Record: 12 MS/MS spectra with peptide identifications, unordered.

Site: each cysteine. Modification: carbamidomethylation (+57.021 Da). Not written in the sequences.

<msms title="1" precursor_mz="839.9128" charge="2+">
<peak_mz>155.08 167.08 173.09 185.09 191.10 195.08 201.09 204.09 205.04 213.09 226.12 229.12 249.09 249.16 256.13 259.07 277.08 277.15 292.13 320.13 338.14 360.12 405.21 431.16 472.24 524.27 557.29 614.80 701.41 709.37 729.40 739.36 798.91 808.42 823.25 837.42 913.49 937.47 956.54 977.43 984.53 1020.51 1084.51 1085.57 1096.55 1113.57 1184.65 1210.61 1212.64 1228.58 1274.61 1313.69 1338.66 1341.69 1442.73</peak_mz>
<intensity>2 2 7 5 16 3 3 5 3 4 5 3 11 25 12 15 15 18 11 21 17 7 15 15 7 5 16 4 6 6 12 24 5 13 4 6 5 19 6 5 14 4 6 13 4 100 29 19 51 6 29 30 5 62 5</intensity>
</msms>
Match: IYQPRAPSAEVEM(+15.99)TA, near certain
Matched peaks:
* 167.08 = int PS-18
* 173.09 = y_2-18
* 185.09 = int PS
* 191.10 = y_2
* 201.09 = int AE
* 226.12 = int QP
* 229.12 = int EV
* 249.09 = int M(+15.99)T
* 249.16 = a_2
* 256.13 = int APS
* 259.07 = int EM(+15.99)-18
* 277.08 = int EM(+15.99)
* 277.15 = b_2
* 292.13 = int YQ
* 320.13 = y_3-18
* 338.14 = y_3
* 405.21 = b_3
* 557.29 = b_10(2+)
* 701.41 = a_6
* 729.40 = b_6
* 913.49 = b_8
* 956.54 = a_9
* 984.53 = b_9
* 1085.57 = a_10
* 1096.55 = b_10-17
* 1113.57 = b_10
* 1184.65 = a_11
* 1210.61 = y_12-64
* 1212.64 = b_11
* 1274.61 = y_12
* 1313.69 = a_12
* 1338.66 = y_13-64
* 1341.69 = b_12

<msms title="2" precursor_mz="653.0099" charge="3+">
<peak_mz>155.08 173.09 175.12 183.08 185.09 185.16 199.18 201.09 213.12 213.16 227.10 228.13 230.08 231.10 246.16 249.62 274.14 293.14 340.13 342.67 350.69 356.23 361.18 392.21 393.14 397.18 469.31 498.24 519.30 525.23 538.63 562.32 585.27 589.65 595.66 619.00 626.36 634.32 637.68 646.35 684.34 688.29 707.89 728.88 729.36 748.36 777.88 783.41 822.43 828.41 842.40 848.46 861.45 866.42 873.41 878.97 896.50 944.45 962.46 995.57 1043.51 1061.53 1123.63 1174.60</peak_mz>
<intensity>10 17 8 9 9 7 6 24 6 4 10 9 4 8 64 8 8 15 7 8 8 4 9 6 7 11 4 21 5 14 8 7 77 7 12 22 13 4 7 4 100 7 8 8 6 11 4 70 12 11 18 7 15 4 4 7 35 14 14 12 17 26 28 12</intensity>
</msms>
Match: EAINDYKGAVIVVSHDAR, near certain
Matched peaks:
* 173.09 = a_2
* 175.12 = y_1
* 183.08 = b_2-18
* 185.16 = int VI-28
* 201.09 = b_2
* 213.16 = int VI
* 228.13 = int IN
* 230.08 = int ND
* 246.16 = y_2
* 249.62 = y_4(2+)
* 293.14 = y_5(2+)
* 340.13 = int SHD
* 342.67 = y_6(2+)
* 356.23 = int KGAV
* 361.18 = y_3
* 392.21 = y_7(2+)
* 393.14 = int NDY
* 498.24 = y_4
* 525.23 = b_5-18
* 562.32 = y_11(2+)
* 585.27 = y_5
* 626.36 = y_12(2+)
* 684.34 = y_6
* 688.29 = b_6-18
* 707.89 = y_13(2+)
* 783.41 = y_7
* 822.43 = y_15(2+)
* 873.41 = b_8-18
* 878.97 = y_16(2+)
* 896.50 = y_8
* 944.45 = b_9-18
* 962.46 = b_9
* 995.57 = y_9
* 1043.51 = b_10-18
* 1061.53 = b_10
* 1123.63 = y_11
* 1174.60 = b_11

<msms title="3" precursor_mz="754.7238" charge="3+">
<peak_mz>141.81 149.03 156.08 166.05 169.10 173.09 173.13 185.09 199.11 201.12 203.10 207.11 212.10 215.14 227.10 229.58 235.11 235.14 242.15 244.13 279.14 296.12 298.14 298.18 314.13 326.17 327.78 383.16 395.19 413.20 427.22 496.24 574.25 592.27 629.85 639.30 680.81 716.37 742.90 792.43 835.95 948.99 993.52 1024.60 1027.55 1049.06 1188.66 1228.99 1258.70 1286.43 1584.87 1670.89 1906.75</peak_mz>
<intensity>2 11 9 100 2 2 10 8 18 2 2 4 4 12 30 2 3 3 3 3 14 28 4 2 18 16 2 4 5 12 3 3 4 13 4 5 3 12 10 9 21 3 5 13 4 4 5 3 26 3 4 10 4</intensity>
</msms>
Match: KKLGPCLQVYAPEVSPESIM(+15.99), very likely
Matched peaks:
* 166.05 = y_1
* 169.10 = int AP
* 173.13 = int SI-28
* 185.09 = int SP
* 199.11 = int PE-28
* 201.12 = int SI
* 207.11 = int YA-28
* 215.14 = y_2-64
* 227.10 = int PE
* 235.11 = int YA
* 242.15 = int LQ
* 279.14 = y_2
* 296.12 = int SPE-18
* 298.14 = int APE
* 314.13 = int SPE
* 326.17 = int PEV
* 413.20 = int PEVS
* 427.22 = int PESI
* 574.25 = y_5-18
* 592.27 = y_5
* 629.85 = b_11(2+)
* 639.30 = int PEVSPE
* 742.90 = b_13(2+)
* 792.43 = b_14(2+)
* 835.95 = b_15(2+)
* 948.99 = b_17(2+)
* 1024.60 = b_9
* 1049.06 = b_19(2+)
* 1258.70 = b_11
* 1670.89 = b_15

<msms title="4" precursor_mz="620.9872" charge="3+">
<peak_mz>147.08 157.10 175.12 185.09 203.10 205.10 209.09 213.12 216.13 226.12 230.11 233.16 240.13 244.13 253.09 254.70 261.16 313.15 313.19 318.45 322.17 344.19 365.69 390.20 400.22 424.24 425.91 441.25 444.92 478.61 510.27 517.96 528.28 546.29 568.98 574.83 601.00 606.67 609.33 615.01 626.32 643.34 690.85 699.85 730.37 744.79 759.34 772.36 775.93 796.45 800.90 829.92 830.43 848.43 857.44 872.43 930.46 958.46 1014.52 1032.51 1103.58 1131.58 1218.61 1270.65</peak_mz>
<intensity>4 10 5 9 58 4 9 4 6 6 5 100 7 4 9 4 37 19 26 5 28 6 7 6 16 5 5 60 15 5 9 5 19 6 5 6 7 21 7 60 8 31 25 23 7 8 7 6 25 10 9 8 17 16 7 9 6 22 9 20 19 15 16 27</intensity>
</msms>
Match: FLEQSRSPSVSPSKQPS, near certain
Matched peaks:
* 185.09 = y_2-18
* 203.10 = y_2
* 216.13 = int SK
* 226.12 = int QP
* 233.16 = a_2
* 261.16 = b_2
* 313.15 = y_3-18
* 313.19 = int PSK
* 322.17 = y_6(2+)
* 344.19 = int SKQ
* 365.69 = y_7(2+)
* 390.20 = b_3
* 400.22 = int SPSK
* 441.25 = y_4-18
* 528.28 = y_5-18
* 546.29 = y_5
* 643.34 = y_6
* 730.37 = y_7
* 800.90 = y_15(2+)
* 829.92 = b_15(2+)
* 848.43 = b_7
* 857.44 = y_16(2+)
* 1032.51 = b_9
* 1103.58 = a_10
* 1131.58 = b_10
* 1218.61 = b_11

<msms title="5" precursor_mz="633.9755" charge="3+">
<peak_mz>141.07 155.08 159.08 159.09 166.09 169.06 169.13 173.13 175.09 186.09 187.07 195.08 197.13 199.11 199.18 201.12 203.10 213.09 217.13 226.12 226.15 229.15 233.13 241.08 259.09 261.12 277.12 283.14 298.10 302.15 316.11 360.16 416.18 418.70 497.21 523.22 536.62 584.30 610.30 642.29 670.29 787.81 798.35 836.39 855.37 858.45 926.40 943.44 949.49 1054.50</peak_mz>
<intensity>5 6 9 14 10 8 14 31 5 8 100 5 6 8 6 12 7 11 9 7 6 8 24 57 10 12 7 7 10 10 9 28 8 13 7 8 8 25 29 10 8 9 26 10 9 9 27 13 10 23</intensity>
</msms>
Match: YPFDFQGAKIITGQEEG, near certain
Matched peaks:
* 187.07 = y_2-18
* 233.13 = a_2
* 261.12 = b_2
* 316.11 = y_3-18
* 360.16 = int PFD
* 416.18 = int TGQE
* 523.22 = b_4
* 584.30 = b_10(2+)
* 642.29 = a_5
* 670.29 = b_5
* 798.35 = b_6
* 855.37 = b_7
* 926.40 = b_8
* 1054.50 = b_9

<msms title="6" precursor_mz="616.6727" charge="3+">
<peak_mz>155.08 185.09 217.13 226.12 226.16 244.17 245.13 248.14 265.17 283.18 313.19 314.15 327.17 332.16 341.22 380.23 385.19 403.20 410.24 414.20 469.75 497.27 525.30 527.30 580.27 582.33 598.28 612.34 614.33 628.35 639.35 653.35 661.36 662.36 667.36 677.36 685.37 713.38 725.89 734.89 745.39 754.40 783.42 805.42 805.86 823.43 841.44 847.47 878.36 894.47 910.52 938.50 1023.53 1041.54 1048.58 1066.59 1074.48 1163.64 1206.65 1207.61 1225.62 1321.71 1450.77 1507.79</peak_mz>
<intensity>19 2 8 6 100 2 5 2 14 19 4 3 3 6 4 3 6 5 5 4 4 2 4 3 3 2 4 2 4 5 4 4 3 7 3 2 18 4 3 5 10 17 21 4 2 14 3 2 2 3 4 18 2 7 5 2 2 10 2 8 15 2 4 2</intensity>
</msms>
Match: GPKPFSAPKPQTSPSPKP, near certain
Matched peaks:
* 155.08 = b_2
* 185.09 = int SP
* 217.13 = int PF-28
* 226.12 = int PQ
* 226.16 = y_2-18
* 244.17 = y_2
* 245.13 = int PF
* 265.17 = b_3-18
* 283.18 = b_3
* 313.19 = int SPK
* 314.15 = int PFS-18
* 327.17 = int PQT
* 332.16 = int PFS
* 341.22 = y_3
* 380.23 = b_4
* 403.20 = int PFSA
* 410.24 = y_4-18
* 414.20 = int PQTS
* 469.75 = y_9(2+)
* 525.30 = y_5
* 527.30 = b_5
* 582.33 = y_11(2+)
* 598.28 = int PQTSPS
* 612.34 = y_6
* 614.33 = b_6
* 628.35 = int PKPFSA
* 639.35 = int PKPQTS
* 653.35 = b_13-18(2+)
* 661.36 = y_13(2+)
* 662.36 = b_13(2+)
* 667.36 = b_7-18
* 685.37 = b_7
* 713.38 = y_7
* 725.89 = y_14-18(2+)
* 734.89 = y_14(2+)
* 745.39 = b_15-18(2+)
* 754.40 = b_15(2+)
* 783.42 = y_15(2+)
* 823.43 = y_8-18
* 841.44 = y_8
* 847.47 = y_16(2+)
* 910.52 = b_9
* 938.50 = y_9
* 1048.58 = y_10-18
* 1066.59 = y_10
* 1163.64 = y_11
* 1321.71 = y_13
* 1450.77 = y_14-18
* 1507.79 = b_15

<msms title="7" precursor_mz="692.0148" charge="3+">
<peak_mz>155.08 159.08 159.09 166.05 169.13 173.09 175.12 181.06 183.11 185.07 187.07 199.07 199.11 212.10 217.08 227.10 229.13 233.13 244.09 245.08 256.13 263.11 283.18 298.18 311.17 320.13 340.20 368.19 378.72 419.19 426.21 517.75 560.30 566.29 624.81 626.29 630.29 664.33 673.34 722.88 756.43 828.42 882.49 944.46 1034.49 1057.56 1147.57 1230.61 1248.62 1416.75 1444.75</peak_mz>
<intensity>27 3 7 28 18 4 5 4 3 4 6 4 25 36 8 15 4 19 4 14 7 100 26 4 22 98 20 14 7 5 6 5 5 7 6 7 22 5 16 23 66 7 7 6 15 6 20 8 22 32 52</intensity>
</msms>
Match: DEAKERASFITPVPGGVGPM(+15.99), near certain
Matched peaks:
* 155.08 = int PG
* 159.08 = int AS
* 166.05 = y_1
* 199.11 = y_2-64
* 212.10 = int PGG
* 217.08 = a_2
* 245.08 = b_2
* 256.13 = y_3-64
* 263.11 = y_2
* 298.18 = int TPV
* 311.17 = int VPGG
* 320.13 = y_3
* 368.19 = int PGGVG
* 419.19 = y_4
* 517.75 = b_9(2+)
* 566.29 = y_7-64
* 624.81 = b_11(2+)
* 630.29 = y_7
* 664.33 = b_12-18(2+)
* 673.34 = b_12(2+)
* 722.88 = b_13(2+)
* 828.42 = b_16(2+)
* 1034.49 = b_9
* 1147.57 = b_10
* 1230.61 = b_11-18
* 1248.62 = b_11
* 1416.75 = a_13
* 1444.75 = b_13

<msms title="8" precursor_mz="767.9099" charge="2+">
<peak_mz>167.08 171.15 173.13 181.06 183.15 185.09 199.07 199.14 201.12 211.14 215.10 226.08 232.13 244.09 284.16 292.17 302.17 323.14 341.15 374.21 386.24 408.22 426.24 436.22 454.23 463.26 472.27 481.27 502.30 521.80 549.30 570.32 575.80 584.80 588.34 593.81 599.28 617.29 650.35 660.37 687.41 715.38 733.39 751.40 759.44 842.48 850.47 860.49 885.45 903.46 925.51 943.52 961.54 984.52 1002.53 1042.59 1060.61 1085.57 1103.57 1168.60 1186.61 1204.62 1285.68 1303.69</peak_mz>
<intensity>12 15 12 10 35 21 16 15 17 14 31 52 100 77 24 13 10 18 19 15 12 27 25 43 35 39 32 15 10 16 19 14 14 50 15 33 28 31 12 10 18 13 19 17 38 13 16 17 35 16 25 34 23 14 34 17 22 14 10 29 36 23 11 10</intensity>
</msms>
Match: ENPIYKSAVTTVVN, near certain
Matched peaks:
* 171.15 = int VV-28
* 173.13 = int VT-28
* 183.15 = int PI-28
* 199.14 = int VV
* 201.12 = int VT
* 211.14 = int PI
* 215.10 = y_2-17
* 226.08 = b_2-18
* 232.13 = y_2
* 244.09 = b_2
* 284.16 = int VTT-18
* 292.17 = int YK
* 302.17 = int VTT
* 323.14 = b_3-18
* 341.15 = b_3
* 374.21 = int PIY
* 386.24 = int KSAV
* 426.24 = a_4
* 436.22 = b_4-18
* 454.23 = b_4
* 502.30 = int PIYK
* 593.81 = b_11-18(2+)
* 599.28 = b_5-18
* 617.29 = b_5
* 660.37 = int PIYKSA
* 885.45 = b_8-18
* 903.46 = b_8
* 984.52 = b_9-18
* 1002.53 = b_9
* 1085.57 = b_10-18
* 1103.57 = b_10
* 1186.61 = b_11-18
* 1204.62 = b_11
* 1285.68 = b_12-18
* 1303.69 = b_12

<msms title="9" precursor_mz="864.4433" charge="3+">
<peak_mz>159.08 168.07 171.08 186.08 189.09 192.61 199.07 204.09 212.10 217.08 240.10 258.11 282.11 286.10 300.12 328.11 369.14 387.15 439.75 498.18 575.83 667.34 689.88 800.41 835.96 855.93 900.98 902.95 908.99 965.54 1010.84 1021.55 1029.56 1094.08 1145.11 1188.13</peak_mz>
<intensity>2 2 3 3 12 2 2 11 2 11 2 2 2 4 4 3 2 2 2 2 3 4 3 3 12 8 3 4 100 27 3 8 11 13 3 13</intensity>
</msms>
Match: SESTEQLPNVQVEGPTPNRPRKQ, very likely
Matched peaks:
* 189.09 = a_2
* 199.07 = b_2-18
* 212.10 = int PN
* 217.08 = b_2
* 240.10 = int EQ-18
* 258.11 = int EQ
* 286.10 = b_3-18
* 387.15 = b_4-18
* 439.75 = y_7-17(2+)
* 575.83 = y_10(2+)
* 667.34 = int PNVQVE
* 689.88 = y_12(2+)
* 908.99 = y_16(2+)
* 965.54 = y_17(2+)
* 1029.56 = y_18(2+)
* 1094.08 = y_19(2+)
* 1188.13 = y_21(2+)

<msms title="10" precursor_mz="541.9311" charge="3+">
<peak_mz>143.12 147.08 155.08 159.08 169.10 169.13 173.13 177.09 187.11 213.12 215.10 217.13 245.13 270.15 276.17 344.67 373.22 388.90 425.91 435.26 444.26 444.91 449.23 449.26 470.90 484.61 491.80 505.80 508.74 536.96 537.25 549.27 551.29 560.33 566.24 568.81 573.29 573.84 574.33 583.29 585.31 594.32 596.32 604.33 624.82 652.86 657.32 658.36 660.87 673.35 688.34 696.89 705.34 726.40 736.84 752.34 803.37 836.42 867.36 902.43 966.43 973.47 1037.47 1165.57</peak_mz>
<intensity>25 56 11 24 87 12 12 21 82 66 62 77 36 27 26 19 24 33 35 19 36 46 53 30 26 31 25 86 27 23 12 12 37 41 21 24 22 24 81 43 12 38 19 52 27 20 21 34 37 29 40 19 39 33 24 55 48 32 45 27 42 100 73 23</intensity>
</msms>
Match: VDPFKAVDTNRASM(+15.99)G, near certain
Matched peaks:
* 159.08 = y_2-64
* 187.11 = a_2
* 215.10 = b_2
* 373.22 = int PFK
* 444.26 = int PFKA
* 537.25 = y_5
* 551.29 = y_11-64(2+)
* 583.29 = y_11(2+)
* 658.36 = b_6
* 673.35 = y_13-64(2+)
* 688.34 = y_7-64
* 705.34 = y_13(2+)
* 752.34 = y_7
* 803.37 = y_8-64
* 867.36 = y_8
* 902.43 = y_9-64
* 966.43 = y_9
* 973.47 = y_10-64
* 1037.47 = y_10
* 1165.57 = y_11

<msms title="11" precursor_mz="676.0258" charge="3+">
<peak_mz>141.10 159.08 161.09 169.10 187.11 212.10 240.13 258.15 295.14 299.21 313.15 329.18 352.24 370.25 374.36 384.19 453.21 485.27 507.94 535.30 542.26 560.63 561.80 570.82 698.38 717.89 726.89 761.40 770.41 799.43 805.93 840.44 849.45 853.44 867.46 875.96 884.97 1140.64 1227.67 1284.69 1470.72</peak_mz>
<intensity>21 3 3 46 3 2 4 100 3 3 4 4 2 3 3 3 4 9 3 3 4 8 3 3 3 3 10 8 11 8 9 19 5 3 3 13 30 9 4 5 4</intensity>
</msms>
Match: GIKADKADKAAASGPASASAPAA, near certain
Matched peaks:
* 141.10 = b_3-18(2+)
* 159.08 = int AS
* 161.09 = y_2
* 169.10 = int PA
* 240.13 = y_3-18
* 258.15 = y_3
* 299.21 = b_3
* 313.15 = int ASGP
* 329.18 = y_4
* 352.24 = b_4-18
* 370.25 = b_4
* 485.27 = b_5
* 535.30 = b_11(2+)
* 570.82 = b_12(2+)
* 717.89 = b_16-18(2+)
* 726.89 = b_16(2+)
* 761.40 = b_17-18(2+)
* 770.41 = b_17(2+)
* 799.43 = b_8
* 805.93 = b_18(2+)
* 840.44 = b_19-18(2+)
* 849.45 = b_19(2+)
* 875.96 = b_20-18(2+)
* 884.97 = b_20(2+)
* 1140.64 = b_12
* 1227.67 = b_13
* 1284.69 = b_14

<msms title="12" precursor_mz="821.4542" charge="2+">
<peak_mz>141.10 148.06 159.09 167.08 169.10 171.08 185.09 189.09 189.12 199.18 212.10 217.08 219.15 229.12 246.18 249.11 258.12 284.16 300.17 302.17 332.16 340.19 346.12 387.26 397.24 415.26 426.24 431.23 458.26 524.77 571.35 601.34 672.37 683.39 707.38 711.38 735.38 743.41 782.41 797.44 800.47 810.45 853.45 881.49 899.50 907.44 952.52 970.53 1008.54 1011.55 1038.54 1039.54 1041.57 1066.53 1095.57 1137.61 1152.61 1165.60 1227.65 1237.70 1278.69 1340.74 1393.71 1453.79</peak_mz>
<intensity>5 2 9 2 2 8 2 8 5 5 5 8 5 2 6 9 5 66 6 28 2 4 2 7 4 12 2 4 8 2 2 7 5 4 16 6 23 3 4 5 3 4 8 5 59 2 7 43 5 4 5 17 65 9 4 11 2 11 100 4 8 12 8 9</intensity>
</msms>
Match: STLIWAAPRLQSEVA, near certain
Matched peaks:
* 141.10 = int AP-28
* 159.09 = Imm-W
* 169.10 = int AP
* 171.08 = b_2-18
* 189.09 = b_2
* 189.12 = y_2
* 217.08 = int SE
* 229.12 = int EV
* 258.12 = int WA
* 284.16 = b_3-18
* 300.17 = int IW
* 302.17 = b_3
* 387.26 = a_4
* 397.24 = b_4-18
* 415.26 = b_4
* 601.34 = b_5
* 672.37 = b_6
* 711.38 = int PRLQSE
* 743.41 = b_7
* 881.49 = y_8-18
* 899.50 = y_8
* 952.52 = y_9-18
* 970.53 = y_9
* 1041.57 = y_10
* 1227.65 = y_11
* 1237.70 = b_11
* 1340.74 = y_12
* 1453.79 = b_13

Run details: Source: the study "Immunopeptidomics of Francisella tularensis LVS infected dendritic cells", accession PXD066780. The study identifies MHC class II peptides from Francisella tularensis presented by mouse bone marrow-derived dendritic cells infected with the LVS strain or its dsbA deletion mutant, with lipopolysaccharide-stimulated uninfected cells as controls. It also compares the proteomes of in vitro cultured LVS and LVS dsbA mutant bacteria by label-free quantitation. These peptides were analyzed without prior protease digestion. The experiment used Q Exactive as its mass spectrometer.